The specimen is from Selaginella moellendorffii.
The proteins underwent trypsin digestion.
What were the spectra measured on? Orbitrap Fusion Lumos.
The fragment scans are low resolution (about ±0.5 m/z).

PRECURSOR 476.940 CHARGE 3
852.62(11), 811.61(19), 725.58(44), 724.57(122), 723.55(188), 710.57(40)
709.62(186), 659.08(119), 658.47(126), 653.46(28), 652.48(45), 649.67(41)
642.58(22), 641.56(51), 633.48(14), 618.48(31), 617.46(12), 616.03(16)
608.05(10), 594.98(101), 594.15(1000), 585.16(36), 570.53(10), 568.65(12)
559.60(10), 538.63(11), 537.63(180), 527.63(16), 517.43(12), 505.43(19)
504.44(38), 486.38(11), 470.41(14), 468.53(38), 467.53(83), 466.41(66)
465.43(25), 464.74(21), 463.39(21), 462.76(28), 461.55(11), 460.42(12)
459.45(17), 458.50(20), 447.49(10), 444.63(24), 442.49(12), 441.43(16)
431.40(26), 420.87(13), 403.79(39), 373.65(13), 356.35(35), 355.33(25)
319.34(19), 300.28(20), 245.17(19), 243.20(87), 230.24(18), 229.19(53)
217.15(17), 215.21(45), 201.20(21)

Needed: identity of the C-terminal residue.
R, that is, arginine.

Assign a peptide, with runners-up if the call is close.
1. IELLVDKTDNLR: 99%

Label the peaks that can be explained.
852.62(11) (unassigned), 811.61(19) (unassigned), 725.58(44) (unassigned), 724.57(122) (unassigned), 723.55(188) (unassigned), 710.57(40) (unassigned)
709.62(186) (unassigned), 659.08(119) (unassigned), 658.47(126) (y11++), 653.46(28) (unassigned), 652.48(45) (unassigned), 649.67(41) (unassigned)
642.58(22) (unassigned), 641.56(51) (unassigned), 633.48(14) (unassigned), 618.48(31) (y5), 617.46(12) (unassigned), 616.03(16) (unassigned)
608.05(10) (unassigned), 594.98(101) (unassigned), 594.15(1000) (y10++), 585.16(36) (unassigned), 570.53(10) (unassigned), 568.65(12) (unassigned)
559.60(10) (unassigned), 538.63(11) (unassigned), 537.63(180) (y9++), 527.63(16) (unassigned), 517.43(12) (unassigned), 505.43(19) (unassigned)
504.44(38) (unassigned), 486.38(11) (unassigned), 470.41(14) (unassigned), 468.53(38) (unassigned), 467.53(83) (unassigned), 466.41(66) (unassigned)
465.43(25) (unassigned), 464.74(21) (unassigned), 463.39(21) (unassigned), 462.76(28) (unassigned), 461.55(11) (unassigned), 460.42(12) (unassigned)
459.45(17) (unassigned), 458.50(20) (unassigned), 447.49(10) (unassigned), 444.63(24) (unassigned), 442.49(12) (unassigned), 441.43(16) (unassigned)
431.40(26) (y7++), 420.87(13) (unassigned), 403.79(39) (unassigned), 373.65(13) (unassigned), 356.35(35) (b3), 355.33(25) (unassigned)
319.34(19) (unassigned), 300.28(20) (unassigned), 245.17(19) (unassigned), 243.20(87) (b2), 230.24(18) (unassigned), 229.19(53) (unassigned)
217.15(17) (unassigned), 215.21(45) (a2), 201.20(21) (unassigned)

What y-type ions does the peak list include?
y5, y7, y9, y10 and y11.

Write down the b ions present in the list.
b2 and b3.

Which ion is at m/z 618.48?
m/z 618.48 corresponds to y5, i.e. the last 5 residues (TDNLR), charge 1+.